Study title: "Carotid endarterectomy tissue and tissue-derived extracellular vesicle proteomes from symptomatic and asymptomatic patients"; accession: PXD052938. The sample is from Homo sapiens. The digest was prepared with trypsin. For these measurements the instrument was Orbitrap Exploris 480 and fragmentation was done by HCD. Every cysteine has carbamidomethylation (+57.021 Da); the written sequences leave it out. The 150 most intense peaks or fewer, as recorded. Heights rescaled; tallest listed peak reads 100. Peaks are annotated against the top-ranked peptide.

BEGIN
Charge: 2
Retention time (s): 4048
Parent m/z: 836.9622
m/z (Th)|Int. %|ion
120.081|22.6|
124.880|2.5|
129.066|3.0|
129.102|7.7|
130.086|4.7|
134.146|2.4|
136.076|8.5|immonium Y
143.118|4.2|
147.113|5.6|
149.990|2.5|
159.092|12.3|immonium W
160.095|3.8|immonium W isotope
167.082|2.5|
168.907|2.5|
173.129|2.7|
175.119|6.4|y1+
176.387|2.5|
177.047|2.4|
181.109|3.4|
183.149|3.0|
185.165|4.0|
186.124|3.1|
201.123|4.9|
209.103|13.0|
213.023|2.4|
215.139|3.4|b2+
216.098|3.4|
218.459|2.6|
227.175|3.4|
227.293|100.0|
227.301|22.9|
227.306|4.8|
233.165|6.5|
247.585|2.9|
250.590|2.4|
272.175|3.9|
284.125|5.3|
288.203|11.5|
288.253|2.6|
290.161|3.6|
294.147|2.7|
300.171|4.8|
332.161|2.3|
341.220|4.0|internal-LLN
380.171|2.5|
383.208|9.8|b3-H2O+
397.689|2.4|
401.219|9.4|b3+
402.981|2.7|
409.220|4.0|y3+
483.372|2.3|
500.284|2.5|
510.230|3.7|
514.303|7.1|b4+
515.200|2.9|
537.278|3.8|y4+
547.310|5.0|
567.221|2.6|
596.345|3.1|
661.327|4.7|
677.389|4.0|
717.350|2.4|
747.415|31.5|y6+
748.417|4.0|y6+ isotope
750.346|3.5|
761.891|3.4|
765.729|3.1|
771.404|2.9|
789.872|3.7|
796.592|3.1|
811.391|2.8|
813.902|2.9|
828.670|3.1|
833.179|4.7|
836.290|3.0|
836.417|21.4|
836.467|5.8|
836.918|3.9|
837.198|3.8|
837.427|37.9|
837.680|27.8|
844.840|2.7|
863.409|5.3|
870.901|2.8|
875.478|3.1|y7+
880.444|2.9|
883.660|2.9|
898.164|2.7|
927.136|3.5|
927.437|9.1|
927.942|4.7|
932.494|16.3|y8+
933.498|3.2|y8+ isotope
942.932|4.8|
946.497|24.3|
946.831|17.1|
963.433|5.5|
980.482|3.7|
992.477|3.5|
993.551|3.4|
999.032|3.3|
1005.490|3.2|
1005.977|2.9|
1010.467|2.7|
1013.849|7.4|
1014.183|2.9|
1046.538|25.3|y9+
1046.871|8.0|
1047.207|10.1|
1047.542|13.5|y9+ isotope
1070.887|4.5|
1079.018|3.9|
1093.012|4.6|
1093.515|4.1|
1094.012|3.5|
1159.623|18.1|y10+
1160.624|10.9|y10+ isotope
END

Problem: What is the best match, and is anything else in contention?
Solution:
  ITWLLNGQPIQYAR, probability 0.99

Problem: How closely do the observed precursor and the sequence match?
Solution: Calculation gives m/z 836.9621, hence an error of +0.1 ppm.

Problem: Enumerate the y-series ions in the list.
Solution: y1, y3, y4, y6, y7, y8, y9 and y10.